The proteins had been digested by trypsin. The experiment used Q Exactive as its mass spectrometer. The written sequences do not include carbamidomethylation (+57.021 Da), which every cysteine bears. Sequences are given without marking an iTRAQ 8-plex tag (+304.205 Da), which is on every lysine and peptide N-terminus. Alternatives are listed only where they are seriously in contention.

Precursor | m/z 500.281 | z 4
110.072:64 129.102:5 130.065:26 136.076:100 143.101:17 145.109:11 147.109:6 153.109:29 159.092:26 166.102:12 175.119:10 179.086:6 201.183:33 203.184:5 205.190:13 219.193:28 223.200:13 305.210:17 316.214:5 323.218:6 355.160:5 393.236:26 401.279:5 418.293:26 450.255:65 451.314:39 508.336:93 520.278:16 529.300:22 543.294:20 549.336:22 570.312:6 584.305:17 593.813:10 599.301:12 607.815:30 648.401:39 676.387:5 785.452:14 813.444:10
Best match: LMVHNWEYLGK (99%)
Modifications: only the fixed ones | Calculated mass: 1997.1018 Da | Share of listed intensity explained: 65% | Observed mass: 1997.095 Da
Ions assigned: Imm-H (110.072); Imm-Y (136.076); Imm-W (159.092); cleaved tag (305.210); b4 2+ (393.236); b1 (418.293); b5 2+ (450.255); y1 (451.314); y2 (508.336); b6 2+ (543.294); b2 (549.336); b7-NH3 2+ (599.301); b7 2+ (607.815); b3 (648.401); b4 (785.452)